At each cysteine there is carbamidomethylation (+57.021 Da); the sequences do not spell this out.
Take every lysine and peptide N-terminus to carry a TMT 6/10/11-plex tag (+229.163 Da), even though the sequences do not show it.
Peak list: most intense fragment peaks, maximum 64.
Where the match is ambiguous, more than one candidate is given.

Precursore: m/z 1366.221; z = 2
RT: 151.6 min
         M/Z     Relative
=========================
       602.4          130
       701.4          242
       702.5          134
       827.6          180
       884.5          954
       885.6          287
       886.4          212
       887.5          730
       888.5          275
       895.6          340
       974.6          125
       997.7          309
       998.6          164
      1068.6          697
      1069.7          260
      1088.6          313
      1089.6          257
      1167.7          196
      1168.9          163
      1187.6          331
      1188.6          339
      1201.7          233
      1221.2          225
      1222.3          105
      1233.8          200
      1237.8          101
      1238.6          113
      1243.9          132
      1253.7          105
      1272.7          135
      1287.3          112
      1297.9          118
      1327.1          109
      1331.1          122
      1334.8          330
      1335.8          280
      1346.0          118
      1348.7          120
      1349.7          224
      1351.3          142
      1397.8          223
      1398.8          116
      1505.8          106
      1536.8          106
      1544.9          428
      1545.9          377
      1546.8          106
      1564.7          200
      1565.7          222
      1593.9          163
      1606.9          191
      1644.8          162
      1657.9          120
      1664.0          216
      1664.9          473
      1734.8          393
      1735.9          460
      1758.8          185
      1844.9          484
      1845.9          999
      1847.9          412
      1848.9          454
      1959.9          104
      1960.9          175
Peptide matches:
1. WWVADSNVFTEVAIGPSVLNAAR	confident
Backbone bonds with an ion: 13 of 22
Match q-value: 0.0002
Species: Homo sapiens
Precursor neutral mass: 2730.427 Da
Residues the ladder does not order: W1-W2, T10-E11, P16-R23
Fragment ions:
ion	m/z
y8	827.6
y9	884.5
y10	997.7
y11	1068.6
y12	1167.7
y14	1397.8
y15	1544.9
y18	1844.9
y19	1959.9
b2	602.4
b3	701.4
b5	887.5
b6	974.6
b7	1088.6
b8	1187.6
b9	1334.8
b11	1564.7
b12	1664.0
b13	1734.8
b14	1847.9
a11	1536.8
b3 M+1	702.5
y9 M+1	885.6
b5 M+1	888.5
y10 M+1	998.6
y11 M+1	1069.7
b7 M+1	1089.6
y12 M+1	1168.9
b9 M+1	1335.8
y14 M+1	1398.8
y15 M+1	1545.9
b11 M+1	1565.7
b13 M+1	1735.9
b14 M+1	1848.9

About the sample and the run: The specimen is from Homo sapiens. Digest: trypsin. Spectra were acquired by CID fragmentation; the instrument was Orbitrap Fusion Lumos. Fragments were measured at unit resolution, so match them within 0.5 m/z.